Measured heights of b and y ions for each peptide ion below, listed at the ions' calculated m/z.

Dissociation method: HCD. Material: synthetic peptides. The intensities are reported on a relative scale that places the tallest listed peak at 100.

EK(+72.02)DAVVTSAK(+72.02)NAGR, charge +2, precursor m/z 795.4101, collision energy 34
175.119=10% (y1)
232.140=4% (y2)
303.178=3% (y3)
330.166=17% (b2)
417.220=8% (y4)
445.193=15% (b3)
516.230=13% (b4)
587.304=2% (b10(2+))
615.298=7% (b5)
617.337=8% (y5)
688.374=11% (y6)
775.406=28% (y7)
876.453=79% (y8)
975.522=100% (y9)
1074.590=33% (y10)
1145.627=18% (y11)
1260.654=40% (y12)

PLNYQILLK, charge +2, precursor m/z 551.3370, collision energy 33
147.113=34% (y1)
211.144=40% (b2)
260.197=25% (y2)
325.187=30% (b3)
373.281=29% (y3)
486.365=19% (y4)
488.250=8% (b4)
614.424=11% (y5)
616.309=32% (b5)
729.393=24% (b6)
777.487=32% (y6)
842.477=10% (b7)
891.530=100% (y7)
1004.614=59% (y8)

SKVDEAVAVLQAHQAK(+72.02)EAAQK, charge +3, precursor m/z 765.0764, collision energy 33
147.113=18% (y1)
216.134=100% (b2)
275.171=12% (y2)
315.203=42% (b3)
346.208=20% (y3)
400.711=4% (b8(2+))
417.246=33% (y4)
430.230=23% (b4)
450.245=4% (b9(2+))
541.783=15% (y9(2+))
546.288=18% (y5)
559.272=10% (b5)
577.302=12% (y10(2+))
606.335=4% (b12(2+))
630.309=17% (b6)
641.331=6% (y11(2+))
697.873=23% (y12(2+))
729.378=14% (b7)
738.894=5% (b14(2+))
746.404=15% (y6)
747.407=28% (y13(2+))
774.412=7% (b15(2+))
782.926=44% (y14(2+))
800.415=18% (b8)
817.441=30% (y7)
832.460=28% (y15(2+))
867.979=28% (y16(2+))
874.471=5% (b16(2+))
899.483=15% (b9)
932.500=15% (y17(2+))
945.500=32% (y8)
990.013=54% (y18(2+))
1010.029=4% (b19(2+))
1012.567=5% (b10)
1039.547=44% (y19(2+))
1082.559=48% (y9)
1140.626=4% (b11)
1153.596=34% (y10)
1211.663=6% (b12)
1281.655=30% (y11)
1394.739=37% (y12)
1476.781=4% (b14)
1493.807=16% (y13)
1547.818=4% (b15)
1564.844=17% (y14)

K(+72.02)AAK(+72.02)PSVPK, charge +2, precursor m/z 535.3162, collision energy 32
147.113=11% (y1)
244.166=100% (y2)
272.160=32% (b2)
320.687=1% (b5(2+))
343.198=24% (b3)
343.234=3% (y3)
364.203=2% (b6(2+))
399.740=2% (y7(2+))
430.266=1% (y4)
527.319=34% (y5)
543.314=16% (b4)
640.366=1% (b5)
727.435=11% (y6)
798.472=30% (y7)
826.467=8% (b7)
869.509=17% (y8)
923.520=1% (b8)

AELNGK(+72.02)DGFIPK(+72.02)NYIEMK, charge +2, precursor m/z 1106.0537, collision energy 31
147.113=7% (y1)
201.087=15% (b2)
278.153=10% (y2)
314.171=6% (b3)
407.196=12% (y3)
428.214=5% (b4)
485.235=7% (b5)
520.280=10% (y4)
604.323=4% (y9(2+))
677.857=1% (y10(2+))
683.343=9% (y5)
685.352=7% (b6)
797.386=11% (y6)
800.378=14% (b7)
846.417=1% (b14(2+))
857.400=4% (b8)
892.450=2% (y14(2+))
997.502=1% (y7)
1004.468=10% (b9)
1006.014=1% (y16(2+))
1094.555=100% (y8)
1117.552=6% (b10)
1207.639=19% (y9)
1214.605=1% (b11)
1354.708=4% (y10)
1411.729=10% (y11)
1526.756=19% (y12)
1528.764=1% (b13)
1691.828=1% (b14)
1726.872=1% (y13)
1783.894=2% (y14)
1897.936=1% (y15)

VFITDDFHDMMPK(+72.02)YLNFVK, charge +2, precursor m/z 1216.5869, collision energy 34
147.113=40% (y1)
246.181=36% (y2)
247.144=100% (b2)
360.228=15% (b3)
393.250=29% (y3)
461.276=9% (b4)
507.293=39% (y4)
620.377=30% (y5)
691.330=13% (b6)
783.440=23% (y6)
797.891=7% (y12(2+))
838.398=7% (b7)
963.444=8% (b15(2+))
975.457=15% (b8)
1080.609=75% (y8)
1090.484=71% (b9)
1211.649=20% (y9)
1221.525=69% (b10)
1342.690=16% (y10)
1352.565=99% (b11)
1457.717=24% (y11)
1594.776=21% (y12)
1649.734=22% (b13)

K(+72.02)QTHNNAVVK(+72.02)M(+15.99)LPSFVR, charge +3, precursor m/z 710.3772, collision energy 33
175.119=82% (y1)
274.187=2% (y2)
303.174=8% (y5(2+))
329.182=6% (b2)
359.716=3% (y6(2+))
398.191=32% (b6(2+))
421.256=5% (y3)
433.709=36% (b7(2+))
483.244=6% (b8(2+))
508.288=4% (y4)
532.778=3% (b9(2+))
533.292=6% (y8(2+))
567.289=7% (b4)
605.341=100% (y5)
632.836=3% (b10(2+))
681.331=6% (b5)
718.425=39% (y6)
795.374=9% (b6)
865.460=29% (y7)
866.411=29% (b7)
965.480=37% (b8)
1064.548=38% (b9)
1065.576=37% (y8)
1164.645=18% (y9)
1264.664=5% (b10)

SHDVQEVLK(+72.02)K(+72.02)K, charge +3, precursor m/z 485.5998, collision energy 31
147.113=34% (y1)
225.098=21% (b2)
274.176=5% (y3(2+))
330.718=17% (y4(2+))
340.125=40% (b3)
347.229=41% (y2)
348.651=7% (b6(2+))
380.252=2% (y5(2+))
398.185=12% (b7(2+))
439.194=53% (b4)
547.345=79% (y3)
558.337=13% (y8(2+))
567.252=34% (b5)
660.429=100% (y4)
684.380=3% (y10(2+))
696.295=80% (b6)
759.497=19% (y5)
795.363=7% (b7)
888.540=5% (y6)
908.447=5% (b8)

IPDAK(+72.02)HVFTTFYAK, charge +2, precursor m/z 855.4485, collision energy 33
147.113=54% (y1)
211.144=10% (b2)
218.150=58% (y2)
326.171=13% (b3)
381.213=38% (y3)
397.208=12% (b4)
528.282=16% (y4)
541.287=4% (b9(2+))
557.290=11% (y9(2+))
591.811=5% (b10(2+))
597.324=16% (b5)
629.329=12% (y5)
657.348=7% (y10(2+))
692.867=18% (y11(2+))
730.377=26% (y6)
734.383=33% (b6)
750.380=14% (y12(2+))
798.906=100% (y13(2+))
833.452=35% (b7)
877.445=66% (y7)
976.514=46% (y8)
980.520=12% (b8)
1113.573=75% (y9)
1182.615=6% (b10)
1313.689=16% (y10)
1329.684=9% (b11)
1384.726=12% (y11)
1492.747=8% (b12)
1499.753=17% (y12)
1596.806=6% (y13)